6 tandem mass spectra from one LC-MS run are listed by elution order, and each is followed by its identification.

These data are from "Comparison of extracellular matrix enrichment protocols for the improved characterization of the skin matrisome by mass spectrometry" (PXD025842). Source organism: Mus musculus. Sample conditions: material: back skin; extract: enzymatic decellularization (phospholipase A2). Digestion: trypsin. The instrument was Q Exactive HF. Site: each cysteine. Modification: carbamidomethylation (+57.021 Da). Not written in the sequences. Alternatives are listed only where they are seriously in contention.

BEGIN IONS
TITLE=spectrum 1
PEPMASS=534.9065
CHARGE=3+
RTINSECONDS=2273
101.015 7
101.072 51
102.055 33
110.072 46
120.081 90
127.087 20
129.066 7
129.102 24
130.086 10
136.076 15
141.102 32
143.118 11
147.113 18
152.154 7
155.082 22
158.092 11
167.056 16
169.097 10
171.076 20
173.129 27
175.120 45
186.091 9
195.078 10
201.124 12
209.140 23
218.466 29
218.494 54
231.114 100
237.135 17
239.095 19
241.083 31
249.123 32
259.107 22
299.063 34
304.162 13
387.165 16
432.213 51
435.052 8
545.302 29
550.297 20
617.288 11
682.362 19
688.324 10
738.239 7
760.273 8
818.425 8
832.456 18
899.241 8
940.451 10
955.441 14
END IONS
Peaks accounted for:
ion	m/z
Imm-Q	101.072
a1	102.055
Imm-H	110.072
Imm-F	120.081
y1-NH3	158.092
y1	175.120
a2	249.123
b2-H2O	259.107
y2	304.162
b3-H2O	387.165
y3	432.213
y4	545.302
y5	682.362
y7	940.451
ID: EFQEEEEHLQER - confident
Modifications: none | Elemental formula: C67H99N19O27 | Calculated monoisotopic mass: 1601.6958 Da | Precursor error: +1.2 ppm | Intensity explained: 40% | Backbone bonds with an ion: 6 of 11 | Taxon: Mus musculus | Precursor neutral mass: 1601.698 Da

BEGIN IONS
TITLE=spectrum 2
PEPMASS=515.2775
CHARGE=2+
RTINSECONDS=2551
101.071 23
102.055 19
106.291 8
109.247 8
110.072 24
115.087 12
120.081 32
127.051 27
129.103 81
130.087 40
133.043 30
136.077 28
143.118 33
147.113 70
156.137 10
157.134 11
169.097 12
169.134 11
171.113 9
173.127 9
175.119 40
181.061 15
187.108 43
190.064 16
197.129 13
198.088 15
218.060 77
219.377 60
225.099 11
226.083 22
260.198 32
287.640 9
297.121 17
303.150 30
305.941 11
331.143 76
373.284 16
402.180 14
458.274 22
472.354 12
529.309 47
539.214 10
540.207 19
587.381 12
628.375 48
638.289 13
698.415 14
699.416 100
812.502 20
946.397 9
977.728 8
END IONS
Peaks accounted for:
ion	m/z
a1	133.043
y1	175.119
a2	190.064
b2	218.060
a3	303.150
b3	331.143
b4	402.180
y4	458.274
y5	529.309
y6	628.375
y7	699.416
y8	812.502
ID: CGIAVAPVSR - confident
Modifications: only the fixed ones | Elemental formula: C43H76N14O13S | Calculated monoisotopic mass: 1028.5437 Da | Precursor error: -3.2 ppm | Intensity explained: 39% | Backbone bonds with an ion: 6 of 9 | Taxon: Mus musculus | Precursor neutral mass: 1028.540 Da

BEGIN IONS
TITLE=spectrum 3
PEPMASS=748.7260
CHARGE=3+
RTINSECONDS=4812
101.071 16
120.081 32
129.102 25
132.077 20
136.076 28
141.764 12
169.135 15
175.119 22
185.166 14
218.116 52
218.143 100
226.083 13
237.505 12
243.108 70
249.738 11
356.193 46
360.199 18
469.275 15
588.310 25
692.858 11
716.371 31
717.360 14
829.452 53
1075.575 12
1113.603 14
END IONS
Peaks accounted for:
ion	m/z
Imm-Q	101.071
y1	175.119
b2-NH3	226.083
b2	243.108
b3	356.193
y3	360.199
b4	469.275
y5	588.310
y6	716.371
y7	829.452
y10	1113.603
ID: NQIITSTTSNANAVLQIDNAR - fairly confident
Modifications: none | Elemental formula: C92H158N30O35 | Calculated monoisotopic mass: 2243.1506 Da | Precursor error: +2.5 ppm | Intensity explained: 48% | Backbone bonds with an ion: 9 of 20 | Taxon: Mus musculus | Precursor neutral mass: 2243.156 Da

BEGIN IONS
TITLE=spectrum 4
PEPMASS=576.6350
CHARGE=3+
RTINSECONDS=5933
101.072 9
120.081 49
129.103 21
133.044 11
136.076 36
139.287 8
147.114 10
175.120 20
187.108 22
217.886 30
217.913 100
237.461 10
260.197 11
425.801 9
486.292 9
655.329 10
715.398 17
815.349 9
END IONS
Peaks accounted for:
ion	m/z
y1-H2O	129.103
Imm-C(cam)	133.044
y1	147.114
y2	260.197
y4	486.292
b6	655.329
y7	715.398
ID: DPVTLECVVAGTPELK - fairly confident
Modifications: only the fixed ones | Elemental formula: C75H126N18O26S | Calculated monoisotopic mass: 1726.8811 Da | Precursor error: +1.2 ppm | Intensity explained: 23% | Backbone bonds with an ion: 5 of 15 | Taxon: Mus musculus | Precursor neutral mass: 1726.883 Da

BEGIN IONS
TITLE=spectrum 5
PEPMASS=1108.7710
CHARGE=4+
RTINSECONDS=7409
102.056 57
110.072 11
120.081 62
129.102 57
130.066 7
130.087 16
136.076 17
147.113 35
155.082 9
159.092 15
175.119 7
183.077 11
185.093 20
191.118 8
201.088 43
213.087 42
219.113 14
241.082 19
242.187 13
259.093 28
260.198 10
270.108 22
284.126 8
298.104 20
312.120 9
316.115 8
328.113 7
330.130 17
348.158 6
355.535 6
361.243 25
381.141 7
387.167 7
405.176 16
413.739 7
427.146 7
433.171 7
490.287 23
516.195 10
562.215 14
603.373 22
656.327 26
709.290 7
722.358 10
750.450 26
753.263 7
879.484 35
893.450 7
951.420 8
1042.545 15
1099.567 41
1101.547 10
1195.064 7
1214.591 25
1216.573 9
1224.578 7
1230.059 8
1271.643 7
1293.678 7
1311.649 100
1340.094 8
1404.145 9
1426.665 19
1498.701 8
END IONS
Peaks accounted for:
ion	m/z
Imm-E	102.056
Imm-H	110.072
Imm-F	120.081
y1-H2O	129.102
y1-NH3	130.087
Imm-Y	136.076
y1	147.113
Imm-W	159.092
int(AE-H2O)	183.077
int(DP-CO)	185.093
int(AF-CO)	191.118
int(AE)	201.088
int(DP)	213.087
int(AF)	219.113
int(EE-H2O)	241.082
b2	242.187
int(EE)	259.093
y2	260.198
int(PDG)	270.108
int(ADP)	284.126
int(EAD-H2O)	298.104
int(AEE-H2O)	312.120
int(EAD)	316.115
int(DPD)	328.113
int(AEE)	330.130
int(FAE)	348.158
y3	361.243
int(PDGY)	433.171
y4	490.287
int(PDGYE)	562.215
y5	603.373
y11(2+)	656.327
y6	750.450
y7	879.484
y8	1042.545
y9	1099.567
y10	1214.591
b21(2+)	1230.059
y11	1311.649
y12	1426.665
ID: LKPESM[+15.9949]YETWEDDLDGIHIVAFAEEADPDGYEFLETLK - fairly confident
Modifications: oxidation on M6 | Elemental formula: C200H291N43O69S | Calculated monoisotopic mass: 4431.0304 Da | Precursor error: +5.5 ppm | Intensity explained: 83% | Backbone bonds with an ion: 14 of 37 | Taxon: Mus musculus | Precursor neutral mass: 4431.055 Da

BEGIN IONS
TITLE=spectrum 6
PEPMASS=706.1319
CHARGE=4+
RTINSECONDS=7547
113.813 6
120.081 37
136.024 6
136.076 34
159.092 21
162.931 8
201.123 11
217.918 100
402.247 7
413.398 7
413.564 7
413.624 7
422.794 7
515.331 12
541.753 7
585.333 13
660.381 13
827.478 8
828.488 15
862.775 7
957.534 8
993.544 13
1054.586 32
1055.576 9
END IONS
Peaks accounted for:
ion	m/z
Imm-F	120.081
Imm-Y	136.076
Imm-W	159.092
y3	402.247
y4	515.331
b7	660.381
y7	828.488
y8	957.534
b10	993.544
y9	1054.586
ID: GHAAPILYAVWAEAGFLPEAELLNLR - fairly confident
Modifications: none | Elemental formula: C133H201N33O35 | Calculated monoisotopic mass: 2820.4963 Da | Precursor error: +0.8 ppm | Intensity explained: 49% | Backbone bonds with an ion: 7 of 25 | Taxon: Mus musculus | Precursor neutral mass: 2820.498 Da